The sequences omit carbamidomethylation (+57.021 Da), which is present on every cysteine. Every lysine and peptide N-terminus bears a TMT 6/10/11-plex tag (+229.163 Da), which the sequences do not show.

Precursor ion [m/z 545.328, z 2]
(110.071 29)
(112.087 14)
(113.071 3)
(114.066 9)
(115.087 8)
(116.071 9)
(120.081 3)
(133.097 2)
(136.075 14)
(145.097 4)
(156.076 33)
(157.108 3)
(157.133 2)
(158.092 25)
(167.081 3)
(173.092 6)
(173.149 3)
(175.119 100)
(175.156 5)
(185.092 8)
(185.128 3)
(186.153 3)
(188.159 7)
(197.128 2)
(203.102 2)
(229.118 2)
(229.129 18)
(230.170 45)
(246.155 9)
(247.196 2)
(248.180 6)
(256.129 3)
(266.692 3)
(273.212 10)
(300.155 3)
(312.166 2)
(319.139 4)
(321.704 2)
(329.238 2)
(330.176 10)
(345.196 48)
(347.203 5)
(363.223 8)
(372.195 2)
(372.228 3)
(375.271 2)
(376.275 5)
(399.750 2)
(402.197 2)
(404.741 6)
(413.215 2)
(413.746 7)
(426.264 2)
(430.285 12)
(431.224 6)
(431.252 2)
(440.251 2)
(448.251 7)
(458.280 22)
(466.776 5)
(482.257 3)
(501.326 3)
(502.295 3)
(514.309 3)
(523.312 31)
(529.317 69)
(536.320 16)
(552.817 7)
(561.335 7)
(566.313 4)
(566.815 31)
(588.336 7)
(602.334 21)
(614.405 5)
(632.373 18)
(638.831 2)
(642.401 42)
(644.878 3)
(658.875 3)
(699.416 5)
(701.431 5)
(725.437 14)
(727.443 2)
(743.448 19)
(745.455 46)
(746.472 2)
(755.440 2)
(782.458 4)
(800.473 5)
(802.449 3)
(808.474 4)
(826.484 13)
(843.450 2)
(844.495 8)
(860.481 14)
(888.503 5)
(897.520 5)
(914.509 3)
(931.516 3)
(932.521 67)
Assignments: imm R-NH3 = 112.087; int. TA-CO = 145.097; y1-H2O = 157.108; int. IA-CO = 157.133; y1-NH3 = 158.092; int. TA = 173.092; y1 = 175.119; int. TT-H2O = 185.092; int. IA = 185.128; int. TT = 203.102; y2-NH3 = 229.129; tag ion = 230.170; y2 = 246.155; y3-NH3 = 330.176; b1 = 345.196; y3 = 347.203; a2 = 430.285; y4-NH3 = 431.224; y4 = 448.251; b2 = 458.280; a3 = 501.326; b3 = 529.317; p-H2O²⁺ = 536.320; y5 = 561.335; a4 = 614.405; y6 = 632.373; b4 = 642.401; b5-H2O = 725.437; y7-H2O = 727.443; b5 = 743.448; y7 = 745.455; b6-H2O = 826.484; b6 = 844.495; b7-H2O = 897.520
Best match: DIAITTAR (0.99)
Mods: only the fixed ones | Molecular formula: C44[13C]4H85N12[15N]O15 | Calculated mass: 1088.6393 Da | Matched intensity: 57% | Bond coverage: 7 of 7 | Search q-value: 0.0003 | Precursor neutral mass: 1088.641 Da | Order not fixed by the main ion series: none

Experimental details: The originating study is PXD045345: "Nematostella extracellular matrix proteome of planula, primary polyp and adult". Species: Nematostella vectensis. Recorded for this sample: material: decellularized mesoglea (extracellular matrix). The digesting enzyme was trypsin. Instrument | Q Exactive.